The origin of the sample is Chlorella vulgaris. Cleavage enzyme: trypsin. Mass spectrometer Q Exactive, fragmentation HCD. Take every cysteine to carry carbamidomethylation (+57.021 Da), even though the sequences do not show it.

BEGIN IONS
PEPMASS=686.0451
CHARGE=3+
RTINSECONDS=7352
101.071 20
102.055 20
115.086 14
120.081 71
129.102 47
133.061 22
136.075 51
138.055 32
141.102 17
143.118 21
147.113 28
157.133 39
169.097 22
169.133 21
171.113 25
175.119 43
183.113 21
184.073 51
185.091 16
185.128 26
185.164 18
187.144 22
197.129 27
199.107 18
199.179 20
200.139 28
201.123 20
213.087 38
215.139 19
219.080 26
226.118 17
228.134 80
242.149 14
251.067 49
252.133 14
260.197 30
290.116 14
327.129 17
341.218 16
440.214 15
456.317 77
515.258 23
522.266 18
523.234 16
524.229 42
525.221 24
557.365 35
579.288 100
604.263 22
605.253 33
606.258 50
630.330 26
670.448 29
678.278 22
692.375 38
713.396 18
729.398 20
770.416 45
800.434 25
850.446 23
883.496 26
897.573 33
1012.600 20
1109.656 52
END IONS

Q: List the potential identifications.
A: INIAM[Oxidation]AVAM[Oxidation]PDGGLITPVLK
ID confidence: very strong, 99%

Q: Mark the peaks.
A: 147.113: y1 +K; 260.197: y2 +L; 456.317: y4 +PV; 557.365: y5 +T; 670.448: y6 +I; 897.573: y9 +GGL; 1012.600: y10 +D; 1109.656: y11 +P; 228.134: b2 +IN; 341.218: b3 +I; 630.330: b6 +AM[Oxidation]A; 729.398: b7 +V; 800.434: b8 +A; 129.102: y1-H2O; 200.139: a2; 242.149: internal AVA; 290.116: internal AM[Oxidation]A; 327.129: internal PDGG; 440.214: internal PDGGL

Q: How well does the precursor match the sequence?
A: m/z calculated: 686.0442. Resulting error: +1.3 ppm.

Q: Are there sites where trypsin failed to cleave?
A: There are none.

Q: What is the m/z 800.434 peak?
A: For m/z 800.434, the assignment is b8: the first 8 residues (INIAMAVA), charge 1+.

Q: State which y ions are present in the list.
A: y1, y2, y4, y5, y6, y9, y10 and y11.